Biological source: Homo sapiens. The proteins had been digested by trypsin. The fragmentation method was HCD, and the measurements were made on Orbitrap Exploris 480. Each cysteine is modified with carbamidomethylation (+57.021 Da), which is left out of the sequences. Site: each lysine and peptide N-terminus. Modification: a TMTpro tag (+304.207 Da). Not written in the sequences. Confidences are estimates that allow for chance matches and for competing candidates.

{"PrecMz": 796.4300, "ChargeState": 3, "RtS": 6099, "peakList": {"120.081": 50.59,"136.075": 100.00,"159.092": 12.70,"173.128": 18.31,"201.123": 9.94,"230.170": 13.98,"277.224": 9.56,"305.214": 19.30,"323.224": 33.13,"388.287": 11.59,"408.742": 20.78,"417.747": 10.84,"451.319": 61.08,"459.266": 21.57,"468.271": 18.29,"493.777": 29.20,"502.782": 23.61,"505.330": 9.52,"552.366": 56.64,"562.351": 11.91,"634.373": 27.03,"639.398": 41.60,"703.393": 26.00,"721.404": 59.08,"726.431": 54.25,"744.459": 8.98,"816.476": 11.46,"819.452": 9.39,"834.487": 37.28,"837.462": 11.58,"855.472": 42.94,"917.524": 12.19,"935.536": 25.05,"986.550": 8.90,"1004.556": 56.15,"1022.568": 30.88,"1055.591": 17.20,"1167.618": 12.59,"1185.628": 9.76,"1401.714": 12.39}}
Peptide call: SLESLTSYFSIESSTK
Certainty: confident, 99%
Next best: none
PTMs: only the fixed ones
Molecular formula: C94[13C]14H173N19[15N]4O36
Precursor mass error: -3.5 ppm
Share of listed intensity explained: 77%
Bonds covered: 13 of 15
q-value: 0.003
Neutral mass: 2386.268 Da
Specificity: one end was not made by the enzyme
Order not fixed by the main ion series: S1-L2, S10-I11
Annotated peaks:
| m/z | ion |
|---|---|
| 120.081 | F immonium |
| 136.075 | Y immonium |
| 173.128 | internal-SL-CO |
| 201.123 | internal-SL |
| 305.214 | intact tag |
| 451.319 | y1 |
| 505.330 | b2 |
| 552.366 | y2 |
| 634.373 | b3 |
| 639.398 | y3 |
| 703.393 | b4-H2O |
| 721.404 | b4 |
| 726.431 | y4 |
| 816.476 | b5-H2O |
| 834.487 | b5 |
| 837.462 | y5-H2O |
| 855.472 | y5 |
| 917.524 | b6-H2O |
| 935.536 | b6 |
| 1004.556 | b7-H2O |
| 1022.568 | b7 |
| 1055.591 | y7 |
| 1167.618 | b8-H2O |
| 1185.628 | b8 |
| 1401.714 | b10-H2O |